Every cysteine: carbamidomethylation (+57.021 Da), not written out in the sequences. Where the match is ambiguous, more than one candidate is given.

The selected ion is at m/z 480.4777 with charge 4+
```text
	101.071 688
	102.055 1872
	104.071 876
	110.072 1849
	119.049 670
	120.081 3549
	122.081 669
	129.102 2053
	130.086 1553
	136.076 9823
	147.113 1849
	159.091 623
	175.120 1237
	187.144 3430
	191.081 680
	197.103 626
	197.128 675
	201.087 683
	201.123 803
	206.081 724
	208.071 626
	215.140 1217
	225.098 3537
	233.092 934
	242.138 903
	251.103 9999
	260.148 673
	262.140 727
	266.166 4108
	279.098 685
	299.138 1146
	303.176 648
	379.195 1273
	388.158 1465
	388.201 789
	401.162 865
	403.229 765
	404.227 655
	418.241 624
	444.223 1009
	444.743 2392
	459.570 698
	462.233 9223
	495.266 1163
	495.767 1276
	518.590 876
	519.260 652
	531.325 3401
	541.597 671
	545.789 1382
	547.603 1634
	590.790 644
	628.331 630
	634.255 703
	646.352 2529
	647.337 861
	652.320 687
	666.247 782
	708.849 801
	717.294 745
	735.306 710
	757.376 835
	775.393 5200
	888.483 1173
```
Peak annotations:
mz,ion
147.113,y1+ +K
262.140,y2+ +D
418.241,y3+ +R
531.325,y4+ +L
266.166,y4++
646.352,y5+ +D
775.393,y6+ +Q[+0.9840]
388.201,y6++
888.483,y7+ +I
444.743,y7++
495.266,y8++ +T
545.789,y9++ +T
708.849,y11++ +YY
518.590,y12+++ +H
547.603,y13+++ +S
279.098,b2+ +DY
666.247,b5+ +SHY
129.102,y1-H2O+
130.086,y1-NH3+
757.376,y6-H2O+
379.195,y6-H2O++
251.103,a2+
187.144,TI-CO internal
197.103,SH-CO internal
197.128,TI-H2O internal
215.140,TI internal
225.098,SH internal
388.158,YSH internal
110.072,imm(H)
136.076,imm(Y)
495.767,y8++ M+1
Best match: DYSHYYTTIQ[+0.9840]DLRDK
Certainty: secure
Elemental formula: C85H123N21O30 | Monoisotopic mass: 1917.8745 Da | Matched intensity: 65% | Protein: Keratin, type I cytoskeletal 19 (KRT19, P08727) | Taxon: Homo sapiens | Stretches of unproven order: D1-Y2

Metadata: Material from Homo sapiens was analysed. Recorded for this sample: material: colorectal tissue, microdissected cells (FFPE); clinical group: cancer. Enzymatic digestion was performed using trypsin. Fragmentation type: HCD.